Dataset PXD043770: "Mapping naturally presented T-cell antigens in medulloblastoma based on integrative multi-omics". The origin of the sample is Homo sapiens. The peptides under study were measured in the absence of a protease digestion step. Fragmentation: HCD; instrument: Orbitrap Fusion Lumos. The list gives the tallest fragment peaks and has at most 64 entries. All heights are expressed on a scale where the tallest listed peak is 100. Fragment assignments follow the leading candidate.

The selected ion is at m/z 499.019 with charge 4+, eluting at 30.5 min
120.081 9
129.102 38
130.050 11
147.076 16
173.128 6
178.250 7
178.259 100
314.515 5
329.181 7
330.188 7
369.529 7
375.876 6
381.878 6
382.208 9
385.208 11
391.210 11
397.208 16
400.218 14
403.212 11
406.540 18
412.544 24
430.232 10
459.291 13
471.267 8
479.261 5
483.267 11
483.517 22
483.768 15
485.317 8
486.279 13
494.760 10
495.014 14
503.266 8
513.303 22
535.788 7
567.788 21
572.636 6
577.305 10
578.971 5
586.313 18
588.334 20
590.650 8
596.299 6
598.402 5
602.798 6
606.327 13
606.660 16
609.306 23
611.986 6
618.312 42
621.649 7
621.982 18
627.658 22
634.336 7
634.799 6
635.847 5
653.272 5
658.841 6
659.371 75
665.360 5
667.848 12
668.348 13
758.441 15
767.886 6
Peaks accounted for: [(147.076, "y1+"), (459.291, "y4+"), (588.334, "y5+"), (659.371, "y6+"), (330.188, "y6++"), (758.441, "y7+"), (486.279, "b4+"), (503.266, "b8++"), (567.788, "b9++"), (618.312, "b10++"), (412.544, "b10+++"), (667.848, "b11++"), (767.886, "b13++"), (130.050, "y1-NH3+"), (609.306, "b10-H2O++"), (658.841, "b11-H2O++"), (329.181, "AEK internal"), (400.218, "AEKA internal"), (120.081, "immonium F"), (668.348, "b11++ isotope")]
Matches:
  SRKNPKFM[Oxidation]ETVAEKALQ 0.99
PTMs: oxidation on M8; Calculated monoisotopic mass: 1992.0462 Da; Cleavages seen: 8 of 16; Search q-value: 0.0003; Precursor neutral mass: 1992.047 Da; Residues whose order the peaks leave open: S1-N4, P5-M8, K14-L16